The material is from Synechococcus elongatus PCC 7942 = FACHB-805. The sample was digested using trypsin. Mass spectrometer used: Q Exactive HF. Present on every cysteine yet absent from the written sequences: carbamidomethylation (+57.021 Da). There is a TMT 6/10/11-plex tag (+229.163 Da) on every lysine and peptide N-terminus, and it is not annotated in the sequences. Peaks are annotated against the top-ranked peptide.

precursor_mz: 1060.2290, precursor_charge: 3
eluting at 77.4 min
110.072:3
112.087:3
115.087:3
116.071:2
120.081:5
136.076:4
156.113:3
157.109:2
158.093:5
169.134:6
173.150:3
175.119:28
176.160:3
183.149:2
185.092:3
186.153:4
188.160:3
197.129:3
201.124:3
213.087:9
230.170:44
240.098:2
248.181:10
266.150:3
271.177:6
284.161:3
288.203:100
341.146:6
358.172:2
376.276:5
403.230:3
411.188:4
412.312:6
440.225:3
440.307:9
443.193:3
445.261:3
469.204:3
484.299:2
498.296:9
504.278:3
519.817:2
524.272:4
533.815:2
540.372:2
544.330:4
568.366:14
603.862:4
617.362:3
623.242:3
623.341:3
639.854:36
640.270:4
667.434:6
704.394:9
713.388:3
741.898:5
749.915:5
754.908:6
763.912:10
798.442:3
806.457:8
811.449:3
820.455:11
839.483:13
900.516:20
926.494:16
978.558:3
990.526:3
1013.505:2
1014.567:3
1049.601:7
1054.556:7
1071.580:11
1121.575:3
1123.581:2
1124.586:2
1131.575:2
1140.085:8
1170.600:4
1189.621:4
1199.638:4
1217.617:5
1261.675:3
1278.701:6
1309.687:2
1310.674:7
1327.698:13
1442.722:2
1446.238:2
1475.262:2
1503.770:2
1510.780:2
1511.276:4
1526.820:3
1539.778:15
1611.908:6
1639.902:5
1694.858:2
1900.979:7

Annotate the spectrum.
immonium R-NH3 112.087
immonium F 120.081
y1-H2O 157.109
y1-NH3 158.093
int. PV-CO 169.134
y1 175.119
int. PD-CO 185.092
int. PV 197.129
int. SL 201.124
int. PD 213.087
intact tag 230.170
int. PVS-H2O 266.150
y2-NH3 271.177
int. PVS 284.161
y2 288.203
int. PDQ 341.146
y3 403.230
a2 412.312
int. DRAP 440.225
b2 440.307
int. PDQQ 469.204
b7^2+ 498.296
y4 504.278
b8^2+ 533.815
a3 540.372
b3 568.366
y5 617.362
b10^2+ 639.854
int. PDQQGN 640.270
b4 667.434
y6 704.394
b11^2+ 713.388
b12-H2O^2+ 754.908
b12^2+ 763.912
b13-H2O^2+ 811.449
b13^2+ 820.455
b6 839.483
y8 900.516
b15^2+ 926.494
b7-NH3 978.558
b16^2+ 990.526
y9 1014.567
b8-NH3 1049.601
b17^2+ 1054.556
y10 1071.580
b19-NH3^2+ 1131.575
b19^2+ 1140.085
y21^2+ 1170.600
y11 1199.638
b10-NH3 1261.675
b10 1278.701
y12-H2O 1309.687
y12-NH3 1310.674
y12 1327.698
y13 1442.722
b25^2+ 1446.238
b12 1526.820
y14 1539.778
a13 1611.908
b13 1639.902
y17 1900.979

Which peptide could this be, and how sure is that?
PLQVGDRAPDFTLPDQQGNPVSLTDLR 0.99

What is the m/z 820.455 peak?
The signal at m/z 820.455 is annotated b13^2+: the first 13 residues (PLQVGDRAPDFTL), charge 2+.

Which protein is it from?
thioredoxin-dependent peroxiredoxin (Synpcc7942_1806, Q31M83), residues 2 to 28.

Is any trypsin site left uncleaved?
Number missed: 1, directly after R7.